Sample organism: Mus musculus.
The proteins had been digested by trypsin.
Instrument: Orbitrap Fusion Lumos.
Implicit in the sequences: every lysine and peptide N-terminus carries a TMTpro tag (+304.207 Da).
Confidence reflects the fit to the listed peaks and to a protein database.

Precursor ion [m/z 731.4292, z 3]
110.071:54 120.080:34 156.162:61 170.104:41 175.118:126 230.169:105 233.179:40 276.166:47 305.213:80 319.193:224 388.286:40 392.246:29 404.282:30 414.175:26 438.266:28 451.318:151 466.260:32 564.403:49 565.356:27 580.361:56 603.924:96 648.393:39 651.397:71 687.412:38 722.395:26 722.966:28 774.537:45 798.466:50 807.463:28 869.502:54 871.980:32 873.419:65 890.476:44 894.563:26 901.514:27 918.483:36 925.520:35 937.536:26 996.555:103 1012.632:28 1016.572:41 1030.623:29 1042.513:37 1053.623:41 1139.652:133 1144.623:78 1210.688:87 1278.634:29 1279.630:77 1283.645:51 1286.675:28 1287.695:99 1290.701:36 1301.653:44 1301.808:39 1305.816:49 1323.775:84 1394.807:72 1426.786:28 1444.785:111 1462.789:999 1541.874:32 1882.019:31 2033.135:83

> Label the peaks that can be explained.
451.318 [y1 +K] | 580.361 [y2 +E] | 651.397 [y3 +A] | 798.466 [y4 +F] | 869.502 [y5 +A] | 1053.623 [y7 +AI] | 392.246 [b1 +S] | 1139.652 [b5] | 1210.688 [b6 +A] | 1323.775 [b7 +I] | 1394.807 [b8 +A] | 1541.874 [b9 +F] | 120.080 [immonium F] | 305.213 [whole tag]

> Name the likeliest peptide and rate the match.
SAKEDAIAFAEK (firm, 99%)

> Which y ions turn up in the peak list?
y1, y2, y3, y4, y5 and y7.

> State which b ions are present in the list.
b1, b5, b6, b7, b8 and b9.